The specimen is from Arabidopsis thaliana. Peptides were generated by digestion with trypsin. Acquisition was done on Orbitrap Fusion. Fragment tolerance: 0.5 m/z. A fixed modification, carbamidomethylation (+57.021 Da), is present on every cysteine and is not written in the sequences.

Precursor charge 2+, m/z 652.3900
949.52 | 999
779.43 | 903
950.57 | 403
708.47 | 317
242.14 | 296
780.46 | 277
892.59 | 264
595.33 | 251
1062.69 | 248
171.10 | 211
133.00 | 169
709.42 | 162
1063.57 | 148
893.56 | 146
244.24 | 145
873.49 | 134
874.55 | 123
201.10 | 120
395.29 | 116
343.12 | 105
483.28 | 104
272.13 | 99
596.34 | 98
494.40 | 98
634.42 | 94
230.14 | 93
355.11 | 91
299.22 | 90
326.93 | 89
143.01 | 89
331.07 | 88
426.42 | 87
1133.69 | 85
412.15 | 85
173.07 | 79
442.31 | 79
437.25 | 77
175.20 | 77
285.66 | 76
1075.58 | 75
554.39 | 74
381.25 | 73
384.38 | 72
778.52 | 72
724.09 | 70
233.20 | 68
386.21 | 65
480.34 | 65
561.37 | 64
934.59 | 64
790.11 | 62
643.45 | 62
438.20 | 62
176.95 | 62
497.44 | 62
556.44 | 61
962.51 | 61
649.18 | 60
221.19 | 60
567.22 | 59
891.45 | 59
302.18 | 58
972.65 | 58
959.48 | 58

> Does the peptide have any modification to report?
The answer is no.

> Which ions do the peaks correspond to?
175.20  y1 +R
395.29  y3 +YG
494.40  y4 +V
595.33  y5 +T
708.47  y6 +L
779.43  y7 +A
892.59  y8 +I
949.52  y9 +G
1062.69  y10 +L
1133.69  y11 +A
171.10  b2 +GL
242.14  b3 +A
412.15  b5 +LG
381.25  y7-H2O++
143.01  a2
384.38  a5
497.44  a6
355.11  b4 or y6++
643.45  precursor-H2O++
780.46  y7 isotope
893.56  y8 isotope
950.57  y9 isotope
1063.57  y10 isotope

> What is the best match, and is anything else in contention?
GLALGIALTVYGR
P(correct): 0.99
Other candidates: none

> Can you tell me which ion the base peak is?
m/z 949.52 is y9: the last 9 residues (GIALTVYGR), charge 1+.